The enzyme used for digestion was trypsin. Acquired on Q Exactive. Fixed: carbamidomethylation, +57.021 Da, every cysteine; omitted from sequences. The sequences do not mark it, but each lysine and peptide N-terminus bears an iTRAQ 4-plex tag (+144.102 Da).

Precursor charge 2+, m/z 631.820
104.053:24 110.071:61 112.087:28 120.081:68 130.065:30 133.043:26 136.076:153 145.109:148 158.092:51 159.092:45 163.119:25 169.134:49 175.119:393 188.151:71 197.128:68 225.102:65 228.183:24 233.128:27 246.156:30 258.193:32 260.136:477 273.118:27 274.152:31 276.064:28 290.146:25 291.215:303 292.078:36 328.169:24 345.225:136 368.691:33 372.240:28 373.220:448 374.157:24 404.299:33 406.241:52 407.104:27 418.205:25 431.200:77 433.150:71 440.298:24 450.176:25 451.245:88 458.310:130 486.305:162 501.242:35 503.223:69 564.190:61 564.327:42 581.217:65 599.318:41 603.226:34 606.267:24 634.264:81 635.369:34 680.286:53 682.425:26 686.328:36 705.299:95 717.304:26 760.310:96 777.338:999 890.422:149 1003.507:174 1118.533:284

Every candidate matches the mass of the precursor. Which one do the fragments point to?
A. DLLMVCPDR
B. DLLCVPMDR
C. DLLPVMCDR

Chosen: C (DLLPVMCDR). Ion types: b and y; matched: 8 for A, 8 for B and 12 for C.

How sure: confident
Assignments:
m/z 175.119: y1
m/z 290.146: y2
m/z 450.176: y3
m/z 581.217: y4
m/z 680.286: y5
m/z 777.338: y6
m/z 890.422: y7
m/z 1003.507: y8
m/z 260.136: b1
m/z 373.220: b2
m/z 486.305: b3
m/z 682.425: b5
m/z 158.092: y1-NH3
m/z 273.118: y2-NH3
m/z 433.150: y3-NH3
m/z 564.190: y4-NH3
m/z 760.310: y6-NH3
m/z 345.225: a2
m/z 458.310: a3
m/z 169.134: int. PV-CO
m/z 197.128: int. PV
m/z 276.064: int. CD
m/z 292.078: int. MC
m/z 328.169: int. PVM
m/z 407.104: int. MCD
m/z 603.226: int. PVMCD
m/z 104.053: immonium M
m/z 112.087: immonium R-NH3
m/z 133.043: immonium C(cam)
m/z 145.109: cleaved tag